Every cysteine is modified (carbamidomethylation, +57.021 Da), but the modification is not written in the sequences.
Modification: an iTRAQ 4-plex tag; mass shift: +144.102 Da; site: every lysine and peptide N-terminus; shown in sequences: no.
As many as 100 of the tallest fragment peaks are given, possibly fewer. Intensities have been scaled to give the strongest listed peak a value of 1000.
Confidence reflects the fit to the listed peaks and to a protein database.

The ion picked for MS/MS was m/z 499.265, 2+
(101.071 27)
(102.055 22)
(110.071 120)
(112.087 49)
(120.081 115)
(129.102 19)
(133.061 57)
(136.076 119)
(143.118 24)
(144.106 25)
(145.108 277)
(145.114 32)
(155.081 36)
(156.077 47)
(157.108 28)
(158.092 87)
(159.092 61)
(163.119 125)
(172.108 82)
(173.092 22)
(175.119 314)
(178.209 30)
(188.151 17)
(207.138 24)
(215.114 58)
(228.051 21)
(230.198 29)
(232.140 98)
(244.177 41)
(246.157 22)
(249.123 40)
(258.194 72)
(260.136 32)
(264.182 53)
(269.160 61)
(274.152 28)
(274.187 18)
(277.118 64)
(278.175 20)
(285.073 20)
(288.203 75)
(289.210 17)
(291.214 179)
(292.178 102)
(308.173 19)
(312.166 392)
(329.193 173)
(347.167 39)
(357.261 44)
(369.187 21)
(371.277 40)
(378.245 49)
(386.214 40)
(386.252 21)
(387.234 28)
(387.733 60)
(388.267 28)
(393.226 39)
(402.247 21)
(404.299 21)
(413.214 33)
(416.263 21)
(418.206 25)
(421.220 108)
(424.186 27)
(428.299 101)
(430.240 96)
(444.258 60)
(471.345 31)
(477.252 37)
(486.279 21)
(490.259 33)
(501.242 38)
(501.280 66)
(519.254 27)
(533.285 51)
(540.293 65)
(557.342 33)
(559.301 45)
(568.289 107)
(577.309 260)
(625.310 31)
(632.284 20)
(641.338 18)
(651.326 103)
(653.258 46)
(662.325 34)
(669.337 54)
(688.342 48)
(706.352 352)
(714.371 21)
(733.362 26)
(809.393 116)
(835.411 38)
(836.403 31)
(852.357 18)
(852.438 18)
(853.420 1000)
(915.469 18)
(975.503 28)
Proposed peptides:
#1 FEFTPGR [99%]
Formula: C44[13C]3H68N11[15N]O12
Theoretical neutral mass: 996.5151 Da
Explained intensity: 44%
Bond coverage: 6 of 6
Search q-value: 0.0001
Identified fragments: 175.119 is y1 | 232.140 is y2 | 329.193 is y3 | 430.240 is y4 | 577.309 is y5 | 706.352 is y6 | 292.178 is b1 | 421.220 is b2 | 568.289 is b3 | 669.337 is b4 | 157.108 is y1-H2O | 158.092 is y1-NH3 | 215.114 is y2-NH3 | 312.166 is y3-NH3 | 413.214 is y4-NH3 | 559.301 is y5-H2O | 688.342 is y6-H2O | 651.326 is b4-H2O | 264.182 is a1 | 393.226 is a2 | 540.293 is a3 | 641.338 is a4 | 490.259 is parent-H2O++ | 102.055 is Imm-E | 112.087 is Imm-R-NH3 | 120.081 is Imm-F | 145.108 is intact tag

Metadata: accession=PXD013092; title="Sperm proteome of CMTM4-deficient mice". The sample was sourced from Mus musculus. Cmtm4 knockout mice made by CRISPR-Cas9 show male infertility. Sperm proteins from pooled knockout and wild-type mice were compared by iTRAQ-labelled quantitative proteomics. Sample details: material: sperm; itraq mix: Cmtm4 knockout and wild type. Digestion was done with trypsin. Instrument: Q Exactive.